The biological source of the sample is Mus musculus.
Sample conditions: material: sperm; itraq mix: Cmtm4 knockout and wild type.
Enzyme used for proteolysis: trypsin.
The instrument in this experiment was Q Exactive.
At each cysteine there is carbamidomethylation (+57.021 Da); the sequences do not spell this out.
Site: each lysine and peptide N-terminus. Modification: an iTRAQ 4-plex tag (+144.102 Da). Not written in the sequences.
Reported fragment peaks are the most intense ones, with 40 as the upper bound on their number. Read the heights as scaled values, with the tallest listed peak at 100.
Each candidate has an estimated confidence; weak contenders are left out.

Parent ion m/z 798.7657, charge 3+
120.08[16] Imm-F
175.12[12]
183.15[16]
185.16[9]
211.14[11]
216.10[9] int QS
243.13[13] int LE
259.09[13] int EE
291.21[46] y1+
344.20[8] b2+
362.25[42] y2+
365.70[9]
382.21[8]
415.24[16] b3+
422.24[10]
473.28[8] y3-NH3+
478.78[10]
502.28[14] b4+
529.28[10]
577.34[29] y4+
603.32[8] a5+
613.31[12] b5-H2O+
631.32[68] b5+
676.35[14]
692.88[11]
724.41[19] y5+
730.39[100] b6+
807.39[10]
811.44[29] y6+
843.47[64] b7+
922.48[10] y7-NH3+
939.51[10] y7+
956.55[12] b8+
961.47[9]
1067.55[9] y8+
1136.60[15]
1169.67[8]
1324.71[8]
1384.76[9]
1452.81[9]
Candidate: AQASEVLLEELQQSFSQAK (secure)
Mods: only the fixed ones | Chemical formula: C99[13C]6H172N26[15N]2O35 | Monoisotopic mass: 2393.2682 Da | Bond coverage: 14 of 18 | Protein: Rab GTPase-binding effector protein 1 (Rabep1, O35551) | Location: 603-621 | Species: Mus musculus | Precursor neutral mass: 2393.275 Da